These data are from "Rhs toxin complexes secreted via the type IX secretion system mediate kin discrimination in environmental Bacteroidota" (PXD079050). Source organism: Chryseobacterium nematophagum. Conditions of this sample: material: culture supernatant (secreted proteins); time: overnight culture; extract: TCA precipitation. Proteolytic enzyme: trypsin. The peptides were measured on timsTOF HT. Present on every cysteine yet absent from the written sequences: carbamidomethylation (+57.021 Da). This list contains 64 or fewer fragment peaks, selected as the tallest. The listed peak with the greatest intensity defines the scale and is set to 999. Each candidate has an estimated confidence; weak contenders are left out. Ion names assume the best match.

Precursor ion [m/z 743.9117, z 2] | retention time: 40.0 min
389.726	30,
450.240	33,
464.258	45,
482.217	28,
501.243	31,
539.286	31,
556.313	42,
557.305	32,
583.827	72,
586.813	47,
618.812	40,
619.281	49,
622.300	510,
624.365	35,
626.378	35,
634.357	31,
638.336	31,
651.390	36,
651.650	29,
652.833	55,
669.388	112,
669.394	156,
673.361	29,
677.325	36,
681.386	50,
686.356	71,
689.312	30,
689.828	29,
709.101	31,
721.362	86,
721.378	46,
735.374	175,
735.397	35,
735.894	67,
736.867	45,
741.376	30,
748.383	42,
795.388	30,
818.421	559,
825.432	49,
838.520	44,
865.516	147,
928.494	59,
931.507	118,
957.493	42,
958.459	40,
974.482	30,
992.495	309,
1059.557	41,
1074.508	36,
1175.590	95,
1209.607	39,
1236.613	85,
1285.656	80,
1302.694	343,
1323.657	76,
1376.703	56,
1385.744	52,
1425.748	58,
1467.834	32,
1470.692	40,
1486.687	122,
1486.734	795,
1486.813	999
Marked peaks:
622.300: y5
721.378: y6
818.421: y7
931.507: y8
1059.557: y9
1302.694: y11
556.313: b5
669.394: b6
865.516: b8
1285.656: y11-NH3
539.286: b5-NH3
651.390: b6-H2O
1323.657: b12-NH3
735.397: precursor-NH3++
1486.813: precursor
First choice: ALKDQLPVPFACK
Posterior probability: 99%
Lower-ranked matches: -
Calculated monoisotopic mass: 1485.8014 Da
Precursor error: +5.0 ppm
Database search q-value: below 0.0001
Residues the ladder does not order: A1-L2, K3-D4, P9-K13